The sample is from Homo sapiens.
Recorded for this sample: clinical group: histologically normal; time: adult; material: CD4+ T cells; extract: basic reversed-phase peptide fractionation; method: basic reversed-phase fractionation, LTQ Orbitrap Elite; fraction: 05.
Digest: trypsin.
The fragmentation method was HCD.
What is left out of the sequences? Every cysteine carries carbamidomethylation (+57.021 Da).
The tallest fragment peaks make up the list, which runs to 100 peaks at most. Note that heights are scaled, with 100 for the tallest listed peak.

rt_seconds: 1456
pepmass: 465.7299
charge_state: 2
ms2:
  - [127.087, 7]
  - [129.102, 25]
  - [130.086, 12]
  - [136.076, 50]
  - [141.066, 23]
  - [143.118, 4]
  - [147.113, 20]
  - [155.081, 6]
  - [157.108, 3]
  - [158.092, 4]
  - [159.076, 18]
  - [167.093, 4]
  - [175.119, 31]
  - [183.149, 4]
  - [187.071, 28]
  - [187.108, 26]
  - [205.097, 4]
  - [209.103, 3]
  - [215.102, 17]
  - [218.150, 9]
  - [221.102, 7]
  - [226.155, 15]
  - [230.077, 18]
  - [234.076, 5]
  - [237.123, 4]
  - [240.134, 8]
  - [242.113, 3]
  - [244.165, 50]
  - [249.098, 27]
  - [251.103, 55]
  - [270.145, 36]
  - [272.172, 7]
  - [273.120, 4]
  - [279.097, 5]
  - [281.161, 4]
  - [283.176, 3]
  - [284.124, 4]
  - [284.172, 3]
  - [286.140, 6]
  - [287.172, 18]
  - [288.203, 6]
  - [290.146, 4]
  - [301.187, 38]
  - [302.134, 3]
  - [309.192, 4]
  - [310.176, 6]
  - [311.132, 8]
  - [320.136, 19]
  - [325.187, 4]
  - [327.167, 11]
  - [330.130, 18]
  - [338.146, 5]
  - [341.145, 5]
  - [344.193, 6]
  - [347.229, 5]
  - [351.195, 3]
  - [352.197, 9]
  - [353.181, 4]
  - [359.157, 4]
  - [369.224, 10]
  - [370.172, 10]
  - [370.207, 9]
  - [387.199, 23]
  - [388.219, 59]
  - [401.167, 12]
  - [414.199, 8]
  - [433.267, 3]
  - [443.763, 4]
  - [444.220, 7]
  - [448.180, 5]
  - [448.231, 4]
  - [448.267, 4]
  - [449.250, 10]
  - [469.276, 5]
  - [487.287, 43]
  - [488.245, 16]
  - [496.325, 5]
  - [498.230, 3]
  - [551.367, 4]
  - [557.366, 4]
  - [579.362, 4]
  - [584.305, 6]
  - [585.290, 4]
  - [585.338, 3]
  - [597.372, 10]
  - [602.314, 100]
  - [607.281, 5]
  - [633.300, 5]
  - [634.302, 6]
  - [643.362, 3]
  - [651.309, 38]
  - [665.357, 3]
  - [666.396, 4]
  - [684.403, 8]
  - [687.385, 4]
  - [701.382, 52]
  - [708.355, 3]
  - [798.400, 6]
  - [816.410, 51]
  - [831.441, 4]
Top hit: (carb)-ADVDVSGPK
Posterior probability: 0.99
Formula: C38H63N11O16
Bonds covered: 8 of 8
Neutral mass: 929.445 Da
Residues the ladder does not order: none
Annotated peaks:
602.314 y6
388.219 y4
701.382 y7
816.410 y8
244.165 y2
487.287 y5
301.187 y3
129.102 y1-H2O
147.113 y1
230.077 b2
330.130 DVD internal
226.155 y2-H2O
130.086 y1-NH3
370.207 y4-H2O
311.132 b3-H2O
798.400 y8-H2O
584.305 y6-H2O
469.276 y5-H2O
284.124 DVS-H2O internal
359.157 DVSG internal
585.290 y6-NH3
242.113 SGP internal
351.195 y7++
283.176 y3-H2O
302.134 DVS internal